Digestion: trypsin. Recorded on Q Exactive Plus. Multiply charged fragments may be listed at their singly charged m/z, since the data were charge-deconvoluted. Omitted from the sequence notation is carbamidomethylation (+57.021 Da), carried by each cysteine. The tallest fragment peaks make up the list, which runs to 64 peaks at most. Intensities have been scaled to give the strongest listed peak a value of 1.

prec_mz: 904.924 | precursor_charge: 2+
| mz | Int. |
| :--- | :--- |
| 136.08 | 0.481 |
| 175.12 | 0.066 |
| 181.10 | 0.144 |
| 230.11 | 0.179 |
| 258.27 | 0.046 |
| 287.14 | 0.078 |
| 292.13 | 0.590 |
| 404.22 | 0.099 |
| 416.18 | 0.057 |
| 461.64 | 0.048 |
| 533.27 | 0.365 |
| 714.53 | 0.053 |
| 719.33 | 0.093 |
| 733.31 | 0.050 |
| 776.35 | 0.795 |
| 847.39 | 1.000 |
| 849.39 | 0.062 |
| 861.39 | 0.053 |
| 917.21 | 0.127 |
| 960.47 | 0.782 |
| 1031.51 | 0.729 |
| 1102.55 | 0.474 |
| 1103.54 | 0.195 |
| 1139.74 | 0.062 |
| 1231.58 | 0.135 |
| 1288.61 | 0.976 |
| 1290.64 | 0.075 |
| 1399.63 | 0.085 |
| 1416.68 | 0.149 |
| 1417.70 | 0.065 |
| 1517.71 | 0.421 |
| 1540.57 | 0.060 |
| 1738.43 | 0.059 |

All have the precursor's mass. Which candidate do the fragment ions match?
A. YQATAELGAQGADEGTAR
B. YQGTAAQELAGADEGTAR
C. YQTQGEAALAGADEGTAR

C

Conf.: 0.99
Assignments: [(136.08, "Y immonium"), (175.12, "y1"), (230.11, "internal QT"), (287.14, "internal TQG"), (292.13, "b2"), (404.22, "y4"), (416.18, "internal TQGE"), (533.27, "y5"), (719.33, "y7"), (776.35, "y8"), (847.39, "y9"), (849.39, "b8"), (960.47, "y10"), (1031.51, "y11"), (1102.55, "y12"), (1231.58, "y13"), (1288.61, "y14"), (1399.63, "y15-NH3"), (1416.68, "y15"), (1517.71, "y16")]